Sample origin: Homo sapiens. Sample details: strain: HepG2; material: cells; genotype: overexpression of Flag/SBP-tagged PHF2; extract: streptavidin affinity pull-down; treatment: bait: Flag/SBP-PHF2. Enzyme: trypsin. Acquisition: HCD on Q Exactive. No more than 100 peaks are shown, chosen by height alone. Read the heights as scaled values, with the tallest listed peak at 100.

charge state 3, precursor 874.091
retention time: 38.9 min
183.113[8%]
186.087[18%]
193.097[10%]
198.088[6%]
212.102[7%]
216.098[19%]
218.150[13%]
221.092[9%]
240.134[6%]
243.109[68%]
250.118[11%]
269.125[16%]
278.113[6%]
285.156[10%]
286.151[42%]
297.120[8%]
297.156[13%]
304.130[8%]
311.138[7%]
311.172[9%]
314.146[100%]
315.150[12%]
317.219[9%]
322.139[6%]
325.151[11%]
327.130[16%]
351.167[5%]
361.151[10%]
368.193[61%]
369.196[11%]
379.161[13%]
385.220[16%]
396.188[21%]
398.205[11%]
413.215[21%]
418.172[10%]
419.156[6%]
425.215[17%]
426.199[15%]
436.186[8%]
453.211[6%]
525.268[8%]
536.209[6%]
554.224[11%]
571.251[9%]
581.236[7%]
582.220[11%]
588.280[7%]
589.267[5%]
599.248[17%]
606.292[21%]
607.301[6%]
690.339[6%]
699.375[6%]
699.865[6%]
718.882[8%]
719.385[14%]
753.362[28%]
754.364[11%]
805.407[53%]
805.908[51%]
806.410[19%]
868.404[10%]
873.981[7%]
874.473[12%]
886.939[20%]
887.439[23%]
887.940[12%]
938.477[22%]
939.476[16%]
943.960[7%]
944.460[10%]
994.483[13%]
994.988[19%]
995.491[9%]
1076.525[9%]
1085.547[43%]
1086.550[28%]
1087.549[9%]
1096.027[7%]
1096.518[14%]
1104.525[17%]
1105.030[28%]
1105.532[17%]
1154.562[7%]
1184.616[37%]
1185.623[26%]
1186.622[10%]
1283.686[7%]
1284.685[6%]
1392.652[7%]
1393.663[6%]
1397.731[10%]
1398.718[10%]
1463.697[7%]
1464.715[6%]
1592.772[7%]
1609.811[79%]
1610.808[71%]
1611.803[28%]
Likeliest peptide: GANAVGYTNYPDNVVFK(+57.02)FC(+57.02)EVAK - probable
Modified residues: carbamidomethylation on K17 and carbamidomethylation on C19
Molecular formula: C118H174N30O36S
Calculated monoisotopic mass: 2619.2428 Da
Explained intensity: 76%
Cleavages seen: 16 of 22
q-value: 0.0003
From protein: Pyruvate carboxylase, mitochondrial (PC, P11498)
Protein's organism: Homo sapiens
Observed mass: 2619.251 Da
Peak annotations: {"186.087": "internal AN", "193.097": "internal GY-CO", "198.088": "internal TN-H2O", "216.098": "internal TN", "218.150": "y2", "221.092": "internal GY", "243.109": "b3", "250.118": "internal NY-CO", "278.113": "internal NY", "285.156": "internal NAV", "286.151": "a4", "297.120": "b4-NH3", "304.130": "internal GYT-H2O", "314.146": "b4", "315.150": "b4 13C", "317.219": "y3", "322.139": "internal GYT", "327.130": "internal PDN", "361.151": "internal YTN-H2O", "379.161": "internal YTN", "385.220": "a5", "396.188": "b5-NH3", "413.215": "b5", "426.199": "internal PDNV", "436.186": "internal GYTN", "453.211": "b6-NH3", "525.268": "internal PDNVV", "588.280": "y5-H2O", "589.267": "y5-NH3", "606.292": "y5", "607.301": "y5 13C", "753.362": "y6", "754.364": "y6 13C", "805.407": "y13++", "805.908": "y13++ 13C", "806.410": "y13++ 13C2", "886.939": "y14++", "887.439": "y14++ 13C", "887.940": "y14++ 13C2", "938.477": "y7", "939.476": "y7 13C", "943.960": "y15++", "944.460": "y15++ 13C", "994.483": "y16++", "994.988": "y16++ 13C", "995.491": "y16++ 13C2", "1085.547": "y8", "1086.550": "y8 13C", "1087.549": "y8 13C2", "1104.525": "y18++", "1105.030": "y18++ 13C", "1105.532": "y18++ 13C2", "1184.616": "y9", "1185.623": "y9 13C", "1186.622": "y9 13C2", "1283.686": "y10", "1284.685": "y10 13C", "1397.731": "y11", "1592.772": "y13-NH3", "1609.811": "y13", "1610.808": "y13 13C", "1611.803": "y13 13C2"}